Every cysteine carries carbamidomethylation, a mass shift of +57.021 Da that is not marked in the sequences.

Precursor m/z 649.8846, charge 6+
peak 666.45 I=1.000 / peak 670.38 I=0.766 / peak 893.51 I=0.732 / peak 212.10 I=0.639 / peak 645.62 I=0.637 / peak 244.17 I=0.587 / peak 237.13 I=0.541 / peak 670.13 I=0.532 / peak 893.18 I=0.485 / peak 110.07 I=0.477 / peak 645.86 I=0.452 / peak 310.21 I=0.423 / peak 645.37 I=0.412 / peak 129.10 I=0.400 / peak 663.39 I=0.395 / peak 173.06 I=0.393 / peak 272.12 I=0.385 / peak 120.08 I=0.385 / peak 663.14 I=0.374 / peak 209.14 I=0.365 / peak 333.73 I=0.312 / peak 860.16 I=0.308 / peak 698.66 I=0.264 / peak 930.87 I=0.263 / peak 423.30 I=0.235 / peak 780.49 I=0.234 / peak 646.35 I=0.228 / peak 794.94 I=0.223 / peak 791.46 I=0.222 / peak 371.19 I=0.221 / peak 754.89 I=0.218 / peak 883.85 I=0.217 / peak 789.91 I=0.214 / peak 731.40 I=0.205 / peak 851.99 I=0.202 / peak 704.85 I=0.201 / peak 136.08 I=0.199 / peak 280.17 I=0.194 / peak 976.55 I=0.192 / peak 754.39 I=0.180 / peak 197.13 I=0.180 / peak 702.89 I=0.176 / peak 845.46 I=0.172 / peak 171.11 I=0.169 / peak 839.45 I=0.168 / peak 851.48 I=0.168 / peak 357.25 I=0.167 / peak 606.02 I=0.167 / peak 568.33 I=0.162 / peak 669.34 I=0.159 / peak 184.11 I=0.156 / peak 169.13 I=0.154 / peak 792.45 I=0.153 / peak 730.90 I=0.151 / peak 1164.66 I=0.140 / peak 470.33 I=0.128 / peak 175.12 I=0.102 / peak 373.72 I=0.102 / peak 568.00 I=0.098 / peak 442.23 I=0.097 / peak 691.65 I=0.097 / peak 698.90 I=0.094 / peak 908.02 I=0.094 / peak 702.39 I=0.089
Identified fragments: 666.45 [y6] | 244.17 [y2] | 237.13 [b2] | 893.18 [b26+++] | 110.07 [immonium H] | 310.21 [internal VLP] | 129.10 [y1-H2O] | 209.14 [a2] | 333.73 [y6++] | 860.16 [b25+++] | 930.87 [b27+++] | 423.30 [internal PVLL] | 780.49 [y7] | 794.94 [b14++] | 731.40 [b13++ isotope] | 851.99 [b15++ isotope] | 851.48 [b15++] | 357.25 [y3] | 568.33 [b15+++ isotope] | 730.90 [b13++] | 470.33 [y4] | 568.00 [b15+++] | 908.02 [b16++] | 702.39 [b12++]
Candidate sequences: {"HVLLAIRNDEELGKLLAGVTIAHGGVLPNINPVLLPK": "fairly high"}
Formula: C178H301N49O48
Precursor error: +0.5 ppm
Share of listed intensity explained: 40%
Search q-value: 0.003
Neutral mass: 3893.264 Da

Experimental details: Proteins were proteolysed with trypsin. The instrument used was Q Exactive.